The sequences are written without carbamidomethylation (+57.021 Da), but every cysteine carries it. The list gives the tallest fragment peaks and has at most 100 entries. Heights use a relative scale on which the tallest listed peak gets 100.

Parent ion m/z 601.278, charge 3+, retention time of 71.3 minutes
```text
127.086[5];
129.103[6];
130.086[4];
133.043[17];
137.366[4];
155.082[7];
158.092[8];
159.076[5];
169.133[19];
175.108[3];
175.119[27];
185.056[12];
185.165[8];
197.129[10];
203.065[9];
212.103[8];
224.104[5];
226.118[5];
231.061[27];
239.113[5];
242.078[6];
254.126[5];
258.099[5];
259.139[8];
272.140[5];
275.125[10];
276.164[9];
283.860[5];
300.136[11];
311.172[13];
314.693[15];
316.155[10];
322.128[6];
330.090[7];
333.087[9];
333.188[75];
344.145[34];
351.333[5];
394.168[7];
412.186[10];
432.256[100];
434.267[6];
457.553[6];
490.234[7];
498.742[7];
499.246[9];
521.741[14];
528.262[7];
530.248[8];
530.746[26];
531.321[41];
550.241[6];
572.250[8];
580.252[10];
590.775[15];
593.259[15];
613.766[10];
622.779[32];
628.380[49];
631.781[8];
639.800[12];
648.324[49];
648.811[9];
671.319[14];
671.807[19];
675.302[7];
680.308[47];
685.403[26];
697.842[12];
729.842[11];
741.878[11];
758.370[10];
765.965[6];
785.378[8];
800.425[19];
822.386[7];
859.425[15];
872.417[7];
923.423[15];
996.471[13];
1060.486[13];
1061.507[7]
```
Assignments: 158.092 is y1-NH3; 175.119 is y1; 203.065 is a2; 231.061 is b2; 344.145 is b3; 521.741 is y9-H2O^2; 530.746 is y9^2; 622.779 is y10-H2O^2; 631.781 is y10^2; 680.308 is y11^2; 697.842 is y12-CH4SO^2; 729.842 is y12^2; 859.425 is y8-CH4SO; 923.423 is y8; 1060.486 is y9
Match: DDIVPW(ox)HTSM(ox)QVADR (favoured)
Observed mass: 1800.812 Da

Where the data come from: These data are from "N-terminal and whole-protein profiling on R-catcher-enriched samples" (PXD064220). Sample from Homo sapiens. Sample conditions: material: cell line lysate, R-catcher-enriched proteins; treatment: R-catcher pull-down (N-terminal arginylation binder); extract: whole-protein tryptic digest, high-pH RPLC fractionated; fraction: high-pH fraction 02. The proteins were cleaved with trypsin. Fragmentation: HCD; instrument: Q Exactive.